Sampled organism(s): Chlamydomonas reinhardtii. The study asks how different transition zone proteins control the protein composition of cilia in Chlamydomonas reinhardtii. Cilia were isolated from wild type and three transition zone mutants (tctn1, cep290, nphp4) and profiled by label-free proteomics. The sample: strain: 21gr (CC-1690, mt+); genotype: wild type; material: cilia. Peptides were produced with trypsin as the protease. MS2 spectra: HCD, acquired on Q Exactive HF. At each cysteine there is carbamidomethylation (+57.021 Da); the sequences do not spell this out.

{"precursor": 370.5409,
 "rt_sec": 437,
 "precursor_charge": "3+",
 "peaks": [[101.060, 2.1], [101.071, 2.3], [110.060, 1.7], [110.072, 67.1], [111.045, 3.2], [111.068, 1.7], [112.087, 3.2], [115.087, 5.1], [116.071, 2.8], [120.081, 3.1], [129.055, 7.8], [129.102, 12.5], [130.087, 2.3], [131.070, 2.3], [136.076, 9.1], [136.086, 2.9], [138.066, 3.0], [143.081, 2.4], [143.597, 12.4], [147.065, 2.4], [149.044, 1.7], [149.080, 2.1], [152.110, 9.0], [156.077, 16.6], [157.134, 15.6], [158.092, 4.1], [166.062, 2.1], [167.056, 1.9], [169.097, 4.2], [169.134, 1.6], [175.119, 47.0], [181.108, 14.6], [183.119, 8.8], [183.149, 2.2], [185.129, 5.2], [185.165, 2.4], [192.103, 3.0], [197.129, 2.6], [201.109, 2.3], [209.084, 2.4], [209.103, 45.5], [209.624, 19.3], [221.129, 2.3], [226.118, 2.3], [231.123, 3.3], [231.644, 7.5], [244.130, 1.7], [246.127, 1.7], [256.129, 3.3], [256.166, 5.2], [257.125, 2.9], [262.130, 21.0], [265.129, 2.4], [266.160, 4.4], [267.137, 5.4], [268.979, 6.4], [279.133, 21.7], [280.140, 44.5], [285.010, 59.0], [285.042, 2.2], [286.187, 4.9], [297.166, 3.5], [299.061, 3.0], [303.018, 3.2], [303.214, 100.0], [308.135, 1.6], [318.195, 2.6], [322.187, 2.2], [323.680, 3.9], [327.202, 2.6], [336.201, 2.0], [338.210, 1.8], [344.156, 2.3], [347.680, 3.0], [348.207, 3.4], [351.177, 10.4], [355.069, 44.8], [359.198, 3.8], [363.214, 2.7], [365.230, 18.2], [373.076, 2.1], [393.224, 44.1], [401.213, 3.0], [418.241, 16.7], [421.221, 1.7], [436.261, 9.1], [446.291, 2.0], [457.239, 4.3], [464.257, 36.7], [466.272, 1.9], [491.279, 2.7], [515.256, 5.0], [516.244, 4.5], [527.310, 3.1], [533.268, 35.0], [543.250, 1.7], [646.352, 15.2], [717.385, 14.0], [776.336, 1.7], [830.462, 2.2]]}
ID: HAAIALDDKR
How sure: firm
Mods: none
Chemical formula: C47H80N16O15
Precursor mass error: +1.8 ppm
Matched intensity: 65%
Bonds covered: 8 of 9
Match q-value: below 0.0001
Precursor neutral mass: 1108.601 Da
Order not fixed by the main ion series: H1-A2
Peak annotations: 175.119 is y1, 303.214 is y2, 152.110 is y2 2+, 418.241 is y3, 209.624 is y3 2+, 533.268 is y4, 267.137 is y4 2+, 646.352 is y5, 323.680 is y5 2+, 717.385 is y6, 359.198 is y6 2+, 209.103 is b2, 280.140 is b3, 393.224 is b4, 464.257 is b5, 158.092 is y1-NH3, 286.187 is y2-NH3, 143.597 is y2-NH3 2+, 401.213 is y3-NH3, 201.109 is y3-NH3 2+, 515.256 is y4-H2O, 516.244 is y4-NH3, 262.130 is b3-H2O, 181.108 is a2, 365.230 is a4, 115.087 is internal AA-CO, 143.081 is internal AA, 157.134 is internal AI-CO, 185.129 is internal AI, 244.130 is internal DK, 256.166 is internal AAI, 327.202 is internal AAIA, 110.072 is immonium H, 112.087 is immonium R-NH3